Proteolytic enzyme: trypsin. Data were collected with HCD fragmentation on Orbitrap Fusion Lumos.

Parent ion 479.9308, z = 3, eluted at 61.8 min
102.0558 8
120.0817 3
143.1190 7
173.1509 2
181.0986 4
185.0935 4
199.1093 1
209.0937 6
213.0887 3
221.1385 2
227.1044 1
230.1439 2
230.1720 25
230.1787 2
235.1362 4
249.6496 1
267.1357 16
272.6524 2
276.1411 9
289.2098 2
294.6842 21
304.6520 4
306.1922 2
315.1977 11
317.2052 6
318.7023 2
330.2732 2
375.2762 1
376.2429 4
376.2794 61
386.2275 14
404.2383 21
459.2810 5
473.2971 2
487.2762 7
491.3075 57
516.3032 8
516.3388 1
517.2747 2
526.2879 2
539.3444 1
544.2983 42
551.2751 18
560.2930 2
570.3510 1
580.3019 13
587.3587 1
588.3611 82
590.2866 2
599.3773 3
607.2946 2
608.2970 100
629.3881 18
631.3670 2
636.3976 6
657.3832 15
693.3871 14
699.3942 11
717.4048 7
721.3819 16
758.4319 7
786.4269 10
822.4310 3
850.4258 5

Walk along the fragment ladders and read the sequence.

Precursor m/z = 479.9308, charge = 3+, neutral mass = 1436.771 Da.

Stepping through the y ions from the C-terminus, beginning from water plus a proton (19.018):
y1 376.2794: +357.2616 = K(+229.16)
y2 491.3075: +115.0281 = D
y3 588.3611: +97.0536 = P
y4 717.4048: +129.0437 = E
From the last y ion up to MH+: 720.37 = residues left unassigned

b series read N-terminus first; origin at a proton (1.007):
b1 317.2052: +316.1979 = S with the terminal +229.16
b2 404.2383: +87.0331 = S
b3 551.2751: +147.0368 = M(+15.99)
b4 608.2970: +57.0219 = G
b5 721.3819: +113.0849 = L/I
b6 850.4258: +129.0439 = E
What remains between the final b ion and the whole peptide (MH+, less water)? 569.34 = residues left unassigned

We match the spectrum to (+229.16)-SSM(+15.99)GLEPDK(+229.16), calculated mass 1436.759 Da. The masses do not tell L from I, so that choice is not read from the ladders.

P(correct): 0.99
Fragment ions:
* 608.2970 = b4
* 588.3611 = y3
* 376.2794 = y1
* 491.3075 = y2
* 544.2983 = b4-CH4SO
* 230.1720 = tag ion
* 404.2383 = b2
* 294.6842 = y3++
* 551.2751 = b3
* 721.3819 = b5
* 657.3832 = b5-CH4SO
* 693.3871 = a5
* 386.2275 = b2-H2O
* 580.3019 = a4
* 699.3942 = y4-H2O
* 786.4269 = b6-CH4SO
* 102.0558 = immonium E
* 487.2762 = b3-CH4SO
* 717.4048 = y4
* 317.2052 = b1
* 209.0937 = internal EP-H2O
* 850.4258 = b6
* 376.2429 = a2
* 185.0935 = internal PD-CO
* 822.4310 = a6
* 213.0887 = internal PD
* 289.2098 = a1
* 473.2971 = y2-H2O
* 590.2866 = b4-H2O
* 199.1093 = internal EP-CO
* 227.1044 = internal EP
* 570.3510 = y3-H2O